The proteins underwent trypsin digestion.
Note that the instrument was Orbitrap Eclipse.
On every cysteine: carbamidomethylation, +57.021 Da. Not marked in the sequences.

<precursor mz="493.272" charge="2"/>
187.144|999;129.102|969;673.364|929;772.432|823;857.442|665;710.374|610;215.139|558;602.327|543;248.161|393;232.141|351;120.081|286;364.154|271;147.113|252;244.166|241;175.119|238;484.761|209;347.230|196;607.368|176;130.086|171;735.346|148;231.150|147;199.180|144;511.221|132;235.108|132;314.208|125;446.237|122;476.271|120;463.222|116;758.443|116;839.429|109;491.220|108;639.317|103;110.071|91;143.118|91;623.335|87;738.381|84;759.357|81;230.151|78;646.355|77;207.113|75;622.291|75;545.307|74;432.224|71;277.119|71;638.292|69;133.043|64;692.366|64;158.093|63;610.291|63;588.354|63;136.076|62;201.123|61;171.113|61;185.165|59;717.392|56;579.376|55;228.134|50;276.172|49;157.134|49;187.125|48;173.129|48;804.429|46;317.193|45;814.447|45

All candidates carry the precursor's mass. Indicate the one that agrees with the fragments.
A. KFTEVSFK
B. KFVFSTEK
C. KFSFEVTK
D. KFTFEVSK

(C)

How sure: high, 99%
Peak identities:
F immonium 120.081
y1-H2O 129.102
y1-NH3 130.086
y1 147.113
y2-H2O 230.151
y2 248.161
b2 276.172
y3 347.230
internal SFE 364.154
internal SFEV 463.222
y4 476.271
precursor-NH3 2+ 484.761
internal FSFE 511.221
b5-NH3 622.291
y5 623.335
b5 639.317
y6-H2O 692.366
y6 710.374
b6 738.381
b7 839.429
y7 857.442
Apparently also in the isolation window: TLVAGVVDGR (2+, m/z 493.79): y1 175.119, b2 215.139, y2 232.141, b3 314.208, y4 446.237, y5 545.307, y6 602.327, y7 673.364, y8 772.432